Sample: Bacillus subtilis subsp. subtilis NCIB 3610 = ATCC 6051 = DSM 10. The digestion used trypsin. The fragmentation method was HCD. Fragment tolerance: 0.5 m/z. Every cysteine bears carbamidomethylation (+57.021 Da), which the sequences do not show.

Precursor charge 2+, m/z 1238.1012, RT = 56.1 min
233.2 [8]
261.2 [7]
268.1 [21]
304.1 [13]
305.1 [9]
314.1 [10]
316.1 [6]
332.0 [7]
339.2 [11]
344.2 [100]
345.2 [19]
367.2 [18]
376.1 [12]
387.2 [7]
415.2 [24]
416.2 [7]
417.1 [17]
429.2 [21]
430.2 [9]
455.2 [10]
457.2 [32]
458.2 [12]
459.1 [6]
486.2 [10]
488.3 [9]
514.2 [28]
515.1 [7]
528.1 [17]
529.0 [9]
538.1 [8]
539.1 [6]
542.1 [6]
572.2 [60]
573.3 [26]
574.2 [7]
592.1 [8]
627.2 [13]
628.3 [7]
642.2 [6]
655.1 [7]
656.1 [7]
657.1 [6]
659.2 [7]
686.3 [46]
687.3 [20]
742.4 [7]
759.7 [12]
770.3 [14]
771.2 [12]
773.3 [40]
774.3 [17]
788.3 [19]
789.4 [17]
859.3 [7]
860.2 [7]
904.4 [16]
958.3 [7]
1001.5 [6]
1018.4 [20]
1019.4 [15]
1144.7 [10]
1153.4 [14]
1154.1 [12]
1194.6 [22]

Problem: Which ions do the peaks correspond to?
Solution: y2 = 304.1 | y3 = 417.1 | y4 = 488.3 | y6 = 686.3 | y7 = 773.3 | y8 = 904.4 | y9 = 1018.4 | b3 = 268.1 | b4 = 367.2 | b5 = 514.2 | b6 = 627.2 | b7 = 742.4 | b9 = 958.3 | y5-NH3 = 572.2 | y9-NH3 = 1001.5 | a4 = 339.2 | a5 = 486.2 | b5 M+1 = 515.1 | y5-NH3 M+1 = 573.3 | b6 M+1 = 628.3 | y6 M+1 = 687.3 | y7 M+1 = 774.3 | y9 M+1 = 1019.4

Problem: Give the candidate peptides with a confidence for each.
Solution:
1. AVPVFIDSEPDTWNMSPTALER, 0.99

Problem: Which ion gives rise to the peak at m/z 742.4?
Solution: The peak at m/z 742.4 is the ion b7, which here means the first 7 residues (AVPVFID), charge 1+.